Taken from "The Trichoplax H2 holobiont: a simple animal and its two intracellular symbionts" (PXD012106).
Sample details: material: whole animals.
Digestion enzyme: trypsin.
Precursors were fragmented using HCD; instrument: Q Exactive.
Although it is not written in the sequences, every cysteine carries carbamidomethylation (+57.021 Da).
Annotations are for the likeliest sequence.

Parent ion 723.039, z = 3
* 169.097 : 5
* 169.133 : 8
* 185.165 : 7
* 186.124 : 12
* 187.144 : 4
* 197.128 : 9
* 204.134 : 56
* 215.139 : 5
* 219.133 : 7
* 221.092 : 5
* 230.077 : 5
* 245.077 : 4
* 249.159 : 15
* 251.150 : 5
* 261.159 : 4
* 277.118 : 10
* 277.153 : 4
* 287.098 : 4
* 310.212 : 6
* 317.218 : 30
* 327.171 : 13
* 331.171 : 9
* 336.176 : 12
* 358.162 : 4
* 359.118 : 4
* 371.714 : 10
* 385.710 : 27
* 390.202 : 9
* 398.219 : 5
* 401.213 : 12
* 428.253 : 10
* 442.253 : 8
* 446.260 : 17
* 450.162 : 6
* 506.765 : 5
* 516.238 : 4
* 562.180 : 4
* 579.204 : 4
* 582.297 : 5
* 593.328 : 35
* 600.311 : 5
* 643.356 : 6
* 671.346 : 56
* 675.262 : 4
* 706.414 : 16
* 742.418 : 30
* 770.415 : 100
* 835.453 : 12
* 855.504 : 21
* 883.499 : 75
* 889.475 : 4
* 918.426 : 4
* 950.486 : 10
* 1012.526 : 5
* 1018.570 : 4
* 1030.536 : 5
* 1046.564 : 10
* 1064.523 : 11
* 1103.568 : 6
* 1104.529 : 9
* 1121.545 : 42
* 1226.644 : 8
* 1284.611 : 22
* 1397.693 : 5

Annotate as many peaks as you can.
{"770.415": "b8+", "883.499": "b9+", "671.346": "b7+", "204.134": "y2+", "1121.545": "y10+", "593.328": "y5+", "317.218": "y3+", "742.418": "a8+", "385.710": "b8++", "1284.611": "y11+", "855.504": "a9+", "446.260": "y4+", "706.414": "y6+", "249.159": "int. LY-CO", "327.171": "b7-H2O++", "186.124": "y2-H2O+", "336.176": "b7++", "835.453": "y7+", "1064.523": "y9+", "277.118": "int. FE", "1046.564": "b10+", "428.253": "y4-H2O+", "950.486": "y8+", "390.202": "int. EIF", "331.171": "b3+", "1104.529": "y10-NH3+", "442.253": "b9++", "643.356": "a7+", "450.162": "int. YGND", "169.097": "int. PA", "221.092": "int. YG", "230.077": "int. ND", "600.311": "b6+", "582.297": "b6-H2O+", "1397.693": "y12+", "358.162": "int. DEI", "359.118": "int. NDE", "245.077": "int. DE", "287.098": "int. GND", "261.159": "int. IF", "1018.570": "a10+", "277.153": "int. LY"}

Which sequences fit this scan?
SSRPATAVLYGNDEIFEIGK, near certain, 99%

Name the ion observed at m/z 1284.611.
m/z 1284.611 is due to y11+, that is, the last 11 residues (YGNDEIFEIGK), charge 1+.

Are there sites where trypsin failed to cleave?
No.